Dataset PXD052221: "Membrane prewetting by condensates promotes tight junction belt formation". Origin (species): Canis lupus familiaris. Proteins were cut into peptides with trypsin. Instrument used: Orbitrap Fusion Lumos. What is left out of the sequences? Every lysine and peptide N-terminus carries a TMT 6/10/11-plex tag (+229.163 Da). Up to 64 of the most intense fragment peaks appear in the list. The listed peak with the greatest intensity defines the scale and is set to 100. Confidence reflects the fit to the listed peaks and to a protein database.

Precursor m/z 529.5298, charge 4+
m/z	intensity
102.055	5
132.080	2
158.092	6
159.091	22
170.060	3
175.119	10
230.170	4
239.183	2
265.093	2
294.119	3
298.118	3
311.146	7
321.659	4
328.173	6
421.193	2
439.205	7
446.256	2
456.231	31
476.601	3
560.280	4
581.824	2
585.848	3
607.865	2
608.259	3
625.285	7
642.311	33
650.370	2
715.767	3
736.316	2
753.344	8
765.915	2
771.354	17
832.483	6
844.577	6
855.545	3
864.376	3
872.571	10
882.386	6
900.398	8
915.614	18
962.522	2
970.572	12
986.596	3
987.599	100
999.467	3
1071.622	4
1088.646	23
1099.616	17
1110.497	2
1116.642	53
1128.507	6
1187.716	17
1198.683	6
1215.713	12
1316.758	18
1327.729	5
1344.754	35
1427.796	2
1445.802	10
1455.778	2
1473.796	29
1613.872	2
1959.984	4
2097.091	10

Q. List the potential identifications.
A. RKEDEVEEWQH[+15.9949]R - high

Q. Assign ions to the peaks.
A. 175.119 (y1) | 328.173 (y2) | 456.231 (y3) | 642.311 (y4) | 321.659 (y4 2+) | 771.354 (y5) | 900.398 (y6) | 999.467 (y7) | 1128.507 (y8) | 872.571 (b3) | 987.599 (b4) | 1116.642 (b5) | 1215.713 (b6) | 1344.754 (b7) | 1473.796 (b8) | 158.092 (y1-NH3) | 311.146 (y2-NH3) | 439.205 (y3-NH3) | 625.285 (y4-NH3) | 753.344 (y5-H2O) | 882.386 (y6-H2O) | 1110.497 (y8-H2O) | 855.545 (b3-NH3) | 970.572 (b4-NH3) | 1099.616 (b5-NH3) | 1198.683 (b6-NH3) | 1327.729 (b7-NH3) | 1455.778 (b8-H2O) | 844.577 (a3) | 1088.646 (a5) | 1187.716 (a6) | 1316.758 (a7) | 1445.802 (a8) | 102.055 (Imm-E) | 159.091 (Imm-W) | 230.170 (cleaved tag)

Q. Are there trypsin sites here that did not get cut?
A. After R1 and K2; 2 in total.

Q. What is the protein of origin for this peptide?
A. Ezrin (EZR, A0A8C0NG72), residues 437 to 448.